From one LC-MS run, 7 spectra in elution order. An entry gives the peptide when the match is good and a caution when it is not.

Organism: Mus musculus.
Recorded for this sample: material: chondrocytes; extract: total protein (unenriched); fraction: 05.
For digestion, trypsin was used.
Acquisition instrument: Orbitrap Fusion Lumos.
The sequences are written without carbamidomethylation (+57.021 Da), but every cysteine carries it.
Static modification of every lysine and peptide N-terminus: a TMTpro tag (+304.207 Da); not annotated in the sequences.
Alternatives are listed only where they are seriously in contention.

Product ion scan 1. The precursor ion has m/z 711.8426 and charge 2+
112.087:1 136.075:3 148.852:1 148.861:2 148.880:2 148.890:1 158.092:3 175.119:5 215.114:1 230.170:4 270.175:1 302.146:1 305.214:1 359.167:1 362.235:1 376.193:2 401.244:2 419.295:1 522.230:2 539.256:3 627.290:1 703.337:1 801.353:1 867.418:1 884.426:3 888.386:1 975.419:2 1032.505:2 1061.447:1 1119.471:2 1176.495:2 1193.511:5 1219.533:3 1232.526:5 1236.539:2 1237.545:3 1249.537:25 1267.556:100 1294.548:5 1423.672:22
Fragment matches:
175.119  y1
884.426  b7
158.092  y1-NH3
539.256  y5
136.075  immonium Y
376.193  y4
522.230  y5-NH3
1061.447  y11
359.167  y4-NH3
362.235  b1
215.114  y2-NH3
302.146  y3-NH3
305.214  whole tag
112.087  immonium R-NH3
What it could be: {"GSSSSSSYGSGR": "strong"}
Matched intensity: 13%
Residues the ladder does not order: G9-G11

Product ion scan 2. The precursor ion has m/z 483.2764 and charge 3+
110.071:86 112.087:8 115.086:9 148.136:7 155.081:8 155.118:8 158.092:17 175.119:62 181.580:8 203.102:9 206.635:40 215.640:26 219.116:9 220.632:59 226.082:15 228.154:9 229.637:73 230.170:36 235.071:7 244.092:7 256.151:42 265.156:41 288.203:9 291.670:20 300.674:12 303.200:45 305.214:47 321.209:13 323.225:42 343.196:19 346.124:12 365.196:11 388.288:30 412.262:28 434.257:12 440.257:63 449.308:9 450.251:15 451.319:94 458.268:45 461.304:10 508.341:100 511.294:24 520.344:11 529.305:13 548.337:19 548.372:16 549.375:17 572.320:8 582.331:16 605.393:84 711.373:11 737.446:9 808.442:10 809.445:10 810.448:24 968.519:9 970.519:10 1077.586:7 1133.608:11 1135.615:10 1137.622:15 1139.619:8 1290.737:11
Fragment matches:
508.341  y2
451.319  y1
110.071  immonium H
605.393  y3
229.637  b1++
305.214  whole tag
303.200  y3++
458.268  b1
256.151  b2-H2O++
265.156  b2++
511.294  b2-H2O
291.670  b3-H2O++
582.331  b3-H2O
226.082  int. EN-H2O
529.305  b2
300.674  b3++
711.373  b4-H2O
365.196  b4++
155.081  int. PG
244.092  int. EN
What it could be: {"H[Oxidation]AAENPGK": "strong"}
Matched intensity: 50%
Organism: Mus musculus
Residues the ladder does not order: none

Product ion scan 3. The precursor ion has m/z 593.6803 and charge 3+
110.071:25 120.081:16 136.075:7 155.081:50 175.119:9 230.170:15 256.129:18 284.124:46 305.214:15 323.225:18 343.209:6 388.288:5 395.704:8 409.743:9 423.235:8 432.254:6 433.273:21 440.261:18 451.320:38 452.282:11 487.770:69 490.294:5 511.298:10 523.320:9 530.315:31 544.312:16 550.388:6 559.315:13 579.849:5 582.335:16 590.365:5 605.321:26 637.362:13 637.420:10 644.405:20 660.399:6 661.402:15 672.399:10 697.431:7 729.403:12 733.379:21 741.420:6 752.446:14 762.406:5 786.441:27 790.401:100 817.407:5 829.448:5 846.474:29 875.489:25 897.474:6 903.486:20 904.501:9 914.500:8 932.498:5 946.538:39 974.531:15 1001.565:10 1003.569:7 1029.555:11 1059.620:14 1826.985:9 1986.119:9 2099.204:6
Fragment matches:
451.320  y1
786.441  b4
110.071  immonium H
433.273  y5++
644.405  a3
305.214  whole tag
752.446  y4
559.315  b2
637.420  y3
672.399  b3
914.500  b5
897.474  b5-NH3
550.388  y2
What it could be: {"H[Oxidation]TLNQIDSVK": "moderate"}

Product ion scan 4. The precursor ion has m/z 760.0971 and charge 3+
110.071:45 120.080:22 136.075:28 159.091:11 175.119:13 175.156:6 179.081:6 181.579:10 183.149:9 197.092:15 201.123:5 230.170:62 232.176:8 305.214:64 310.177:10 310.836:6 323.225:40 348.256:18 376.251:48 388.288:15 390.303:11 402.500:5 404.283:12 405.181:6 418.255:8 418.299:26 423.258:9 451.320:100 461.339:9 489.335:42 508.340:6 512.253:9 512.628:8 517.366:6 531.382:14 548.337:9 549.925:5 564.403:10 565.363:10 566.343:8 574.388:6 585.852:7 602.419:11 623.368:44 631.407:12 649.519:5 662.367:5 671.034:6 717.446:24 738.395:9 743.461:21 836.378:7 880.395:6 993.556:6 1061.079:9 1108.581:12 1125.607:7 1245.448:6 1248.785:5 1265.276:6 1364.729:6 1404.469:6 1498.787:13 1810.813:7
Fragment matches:
451.320  y1
305.214  whole tag
376.251  b1
623.368  y3
489.335  b2
717.446  b4
120.080  immonium F
348.256  a1
1108.581  b7
602.419  b3
738.395  y4
548.337  y2-H2O
461.339  a2
566.343  y2
585.852  y5++
993.556  b6
What it could be: {"ALLDFEDKN[Deamidated]GDK": "strong"}
Matched intensity: 43%
Organism: Mus musculus
Residues the ladder does not order: F5-E6

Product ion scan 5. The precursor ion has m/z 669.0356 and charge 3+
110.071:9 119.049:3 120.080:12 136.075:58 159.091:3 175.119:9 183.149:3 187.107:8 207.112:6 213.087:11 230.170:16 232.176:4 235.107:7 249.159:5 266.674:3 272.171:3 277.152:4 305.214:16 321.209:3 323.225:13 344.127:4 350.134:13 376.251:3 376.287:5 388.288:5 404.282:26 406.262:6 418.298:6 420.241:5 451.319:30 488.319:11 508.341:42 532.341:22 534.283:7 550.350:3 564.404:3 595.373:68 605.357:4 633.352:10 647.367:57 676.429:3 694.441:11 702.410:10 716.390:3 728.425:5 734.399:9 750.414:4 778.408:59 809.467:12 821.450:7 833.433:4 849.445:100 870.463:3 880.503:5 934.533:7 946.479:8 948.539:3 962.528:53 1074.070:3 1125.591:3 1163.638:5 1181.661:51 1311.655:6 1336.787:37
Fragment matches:
849.445  b5
595.373  y3
778.408  b4
136.075  immonium Y
647.367  b3
962.528  b6
508.341  y2
451.319  y1
404.282  b1
532.341  b2
305.214  whole tag
350.134  int. YAD
809.467  y5
694.441  y4
187.107  int. VS
821.450  a5
934.533  a6
235.107  int. YA
207.112  int. YA-CO
1311.655  b9
880.503  y6
376.287  a1
249.159  int. LY-CO
277.152  int. LY
750.414  a4
676.429  y4-H2O
1125.591  b7
What it could be: {"VQN[Deamidated]MALYADVSGK": "very strong"}
Matched intensity: 68%
Organism: Mus musculus
Residues the ladder does not order: none

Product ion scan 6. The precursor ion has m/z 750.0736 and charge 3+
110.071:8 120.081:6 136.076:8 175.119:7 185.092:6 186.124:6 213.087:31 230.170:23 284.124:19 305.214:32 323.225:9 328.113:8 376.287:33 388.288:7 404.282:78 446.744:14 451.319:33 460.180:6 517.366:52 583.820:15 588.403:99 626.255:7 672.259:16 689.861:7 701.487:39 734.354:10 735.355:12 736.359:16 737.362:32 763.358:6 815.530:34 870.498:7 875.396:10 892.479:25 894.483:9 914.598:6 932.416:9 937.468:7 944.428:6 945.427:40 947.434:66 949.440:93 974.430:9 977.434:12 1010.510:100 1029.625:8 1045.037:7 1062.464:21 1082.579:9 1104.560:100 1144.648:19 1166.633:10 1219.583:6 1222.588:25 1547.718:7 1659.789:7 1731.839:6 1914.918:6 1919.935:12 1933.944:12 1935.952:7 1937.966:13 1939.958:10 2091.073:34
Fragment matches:
588.403  b3
404.282  b1
517.366  b2
701.487  b4
815.530  b5
376.287  a1
451.319  y1
305.214  whole tag
284.124  int. PDA
1166.633  b8
1082.579  y7
1029.625  b7
136.076  immonium Y
870.498  y5
1547.718  y11
914.598  b6
1219.583  y8
1731.839  y13
What it could be: {"VIAINVDDPDAANYK, carrying a sodium ion in place of a proton (+21.982 Da) at an undetermined site": "strong"}
Organism: Mus musculus

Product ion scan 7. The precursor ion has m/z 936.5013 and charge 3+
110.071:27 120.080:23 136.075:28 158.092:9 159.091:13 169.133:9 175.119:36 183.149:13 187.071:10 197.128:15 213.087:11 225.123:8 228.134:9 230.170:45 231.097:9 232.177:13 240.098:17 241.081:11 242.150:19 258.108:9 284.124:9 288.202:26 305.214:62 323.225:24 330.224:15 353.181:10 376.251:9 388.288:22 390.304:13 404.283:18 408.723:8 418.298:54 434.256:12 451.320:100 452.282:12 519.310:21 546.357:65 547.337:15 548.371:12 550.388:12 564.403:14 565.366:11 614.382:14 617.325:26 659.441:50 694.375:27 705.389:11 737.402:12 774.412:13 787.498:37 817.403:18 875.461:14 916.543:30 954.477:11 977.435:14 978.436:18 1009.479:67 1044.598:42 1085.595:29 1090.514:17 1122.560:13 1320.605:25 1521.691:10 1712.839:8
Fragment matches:
451.320  y1
1009.479  b6
305.214  whole tag
1085.595  y6
136.075  immonium Y
694.375  b3
242.150  int. LGA
547.337  b2
614.382  y2
875.461  y4
774.412  y3
1122.560  b7
434.256  b1
What it could be: {"ELM[Oxidation]GEEILGASLSAPLTCYK at M+1": "very strong"}
Matched intensity: 30%
Organism: Mus musculus
Residues the ladder does not order: G4-E6, L8-A14, P15-L16